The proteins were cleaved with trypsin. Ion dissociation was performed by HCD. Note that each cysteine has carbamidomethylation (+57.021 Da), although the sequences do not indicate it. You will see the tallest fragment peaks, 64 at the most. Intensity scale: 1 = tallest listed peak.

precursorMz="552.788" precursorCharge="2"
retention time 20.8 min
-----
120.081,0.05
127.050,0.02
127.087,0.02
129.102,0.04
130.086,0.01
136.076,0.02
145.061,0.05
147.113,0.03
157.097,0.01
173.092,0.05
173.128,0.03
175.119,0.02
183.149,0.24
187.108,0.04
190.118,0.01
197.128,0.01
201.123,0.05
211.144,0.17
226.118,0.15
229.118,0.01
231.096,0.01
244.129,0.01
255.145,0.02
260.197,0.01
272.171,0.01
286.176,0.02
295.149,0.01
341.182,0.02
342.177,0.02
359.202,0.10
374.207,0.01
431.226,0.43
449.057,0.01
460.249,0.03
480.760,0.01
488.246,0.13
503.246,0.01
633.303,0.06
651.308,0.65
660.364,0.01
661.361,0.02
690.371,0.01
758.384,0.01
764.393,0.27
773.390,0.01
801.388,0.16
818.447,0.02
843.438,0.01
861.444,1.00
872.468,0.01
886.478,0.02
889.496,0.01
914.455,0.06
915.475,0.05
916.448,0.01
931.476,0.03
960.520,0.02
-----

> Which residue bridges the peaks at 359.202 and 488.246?
The interval measures 129.044 and matches glutamate (E), residue mass 129.043.

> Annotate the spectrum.
ion	m/z
y1	175.119
y2	272.171
y3	359.202
y4	488.246
y5	651.308
y6	764.393
y7	861.444
y7(2+)	431.226
y8	960.520
y8(2+)	480.760
b1	145.061
b2	244.129
b3	341.182
y2-17	255.145
y3-17	342.177
y5-18	633.303
y7-18	843.438
b2-18	226.118
int PL-28	183.149
int VP	197.128
int PL	211.144
int PLY	374.207
int PLYE	503.246
Imm-Y	136.076

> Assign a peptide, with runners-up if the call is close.
(+43.01)-TVPLYESPR
Match probability: 99%

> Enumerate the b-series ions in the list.
b1, b2 and b3.

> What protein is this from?
DNA damage-binding protein 1 (DDB1, Q16531), residues 714 to 722.

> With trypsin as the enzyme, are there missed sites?
The peptide contains none.